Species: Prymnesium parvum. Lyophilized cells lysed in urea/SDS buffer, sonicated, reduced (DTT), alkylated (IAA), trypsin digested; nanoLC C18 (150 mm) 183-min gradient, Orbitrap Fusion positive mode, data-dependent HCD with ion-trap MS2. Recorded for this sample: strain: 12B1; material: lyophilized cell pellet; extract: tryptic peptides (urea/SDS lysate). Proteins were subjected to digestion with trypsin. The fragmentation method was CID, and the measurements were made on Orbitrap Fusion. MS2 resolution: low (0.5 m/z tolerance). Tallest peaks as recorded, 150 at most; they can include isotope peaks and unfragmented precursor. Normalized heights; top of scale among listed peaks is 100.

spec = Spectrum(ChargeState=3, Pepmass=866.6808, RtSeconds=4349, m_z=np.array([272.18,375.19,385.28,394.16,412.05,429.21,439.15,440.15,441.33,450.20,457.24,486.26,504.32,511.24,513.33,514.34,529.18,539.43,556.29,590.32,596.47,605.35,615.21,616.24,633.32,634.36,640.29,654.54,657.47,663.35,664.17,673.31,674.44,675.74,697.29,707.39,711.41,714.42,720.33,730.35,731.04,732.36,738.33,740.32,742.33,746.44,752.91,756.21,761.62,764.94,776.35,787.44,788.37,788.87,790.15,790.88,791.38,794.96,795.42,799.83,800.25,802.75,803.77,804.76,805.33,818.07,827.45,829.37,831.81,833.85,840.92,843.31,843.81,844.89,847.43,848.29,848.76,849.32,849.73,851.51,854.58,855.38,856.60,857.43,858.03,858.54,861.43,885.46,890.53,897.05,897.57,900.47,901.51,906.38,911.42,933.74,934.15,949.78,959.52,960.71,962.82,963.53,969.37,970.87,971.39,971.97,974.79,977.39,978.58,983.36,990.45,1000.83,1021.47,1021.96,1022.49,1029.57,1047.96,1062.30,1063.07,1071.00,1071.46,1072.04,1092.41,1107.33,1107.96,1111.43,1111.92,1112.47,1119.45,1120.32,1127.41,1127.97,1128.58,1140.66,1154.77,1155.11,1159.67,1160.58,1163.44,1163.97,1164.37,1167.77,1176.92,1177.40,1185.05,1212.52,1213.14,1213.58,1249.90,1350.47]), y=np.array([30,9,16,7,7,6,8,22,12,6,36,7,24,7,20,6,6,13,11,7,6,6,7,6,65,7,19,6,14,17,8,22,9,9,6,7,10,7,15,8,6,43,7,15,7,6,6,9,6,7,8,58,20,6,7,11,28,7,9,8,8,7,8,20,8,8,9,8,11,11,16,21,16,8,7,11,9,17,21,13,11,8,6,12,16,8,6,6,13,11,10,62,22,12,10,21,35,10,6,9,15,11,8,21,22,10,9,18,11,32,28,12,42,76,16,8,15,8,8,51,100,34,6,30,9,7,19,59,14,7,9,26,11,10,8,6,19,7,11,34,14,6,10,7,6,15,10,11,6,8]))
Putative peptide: SAFYGGHDAADEEEEEEVEEEAR (confidence 99%)
PTMs: none | Elemental formula: C107H152N28O48 | Theoretical neutral mass: 2597.0314 Da | Precursor error: -4.2 ppm | Intensity explained: 22% | Bonds covered: 14 of 22 | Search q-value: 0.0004 | Organism: Prymnesium parvum | Order taken from the database: S1-H7, D8-A9
Labelled peaks: 375.19 y3 | 504.32 y4 | 633.32 y5 | 732.36 y6 | 861.43 y7 | 990.45 y8 | 1119.45 y9 | 720.33 b7 | 906.38 b9 | 977.39 b10 | 1092.41 b11 | 1350.47 b13 | 675.74 b13++ | 740.32 b14++ | 804.76 b15++ | 934.15 b17++ | 983.36 b18++ | 1047.96 b19++ | 1112.47 b20++ | 1176.92 b21++ | 1212.52 b22++ | 486.26 y4-H2O | 714.42 y6-H2O | 634.36 y5 iso1 | 978.58 b10 iso1 | 1120.32 y9 iso1